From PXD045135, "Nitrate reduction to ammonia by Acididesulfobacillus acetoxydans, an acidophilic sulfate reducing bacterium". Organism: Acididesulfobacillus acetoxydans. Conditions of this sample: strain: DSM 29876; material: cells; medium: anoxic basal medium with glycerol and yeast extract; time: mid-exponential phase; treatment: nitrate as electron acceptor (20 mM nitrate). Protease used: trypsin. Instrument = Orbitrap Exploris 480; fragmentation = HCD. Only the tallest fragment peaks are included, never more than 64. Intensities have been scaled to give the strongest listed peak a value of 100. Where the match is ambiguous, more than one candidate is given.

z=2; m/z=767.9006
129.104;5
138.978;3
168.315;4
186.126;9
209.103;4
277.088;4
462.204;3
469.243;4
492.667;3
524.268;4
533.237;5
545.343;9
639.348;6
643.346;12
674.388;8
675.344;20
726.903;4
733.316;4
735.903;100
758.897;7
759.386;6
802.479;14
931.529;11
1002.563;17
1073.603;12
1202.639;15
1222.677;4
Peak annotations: 545.343 (y5) | 674.388 (y6 +E) | 802.479 (y7 +K) | 931.529 (y8 +E) | 1002.563 (y9 +A) | 1073.603 (y10 +A) | 1202.639 (y11 +E) | 675.344 (y12 2+ +M[+15.9949]) | 186.126 (b2 +GK) | 462.204 (b4 +M[+15.9949]E) | 533.237 (b5 +A) | 733.316 (b7 +AE) | 643.346 (y12-CH4SO 2+) | 469.243 (b5-CH4SO) | 735.903 (prec-CH4SO 2+) | 758.897 (prec-H2O 2+) | 759.386 (prec-NH3 2+) | 277.088 (internal M[+15.9949]E)
Likeliest peptide: GKM[+15.9949]EAAEKEAVLSR (confidence 99%)
Modifications: oxidation on M3
Formula: C63H111N19O23S
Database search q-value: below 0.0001
Organism: Acididesulfobacillus acetoxydans
Observed mass: 1533.787 Da
Order not shown by the fragments: G1-K2, A10-R14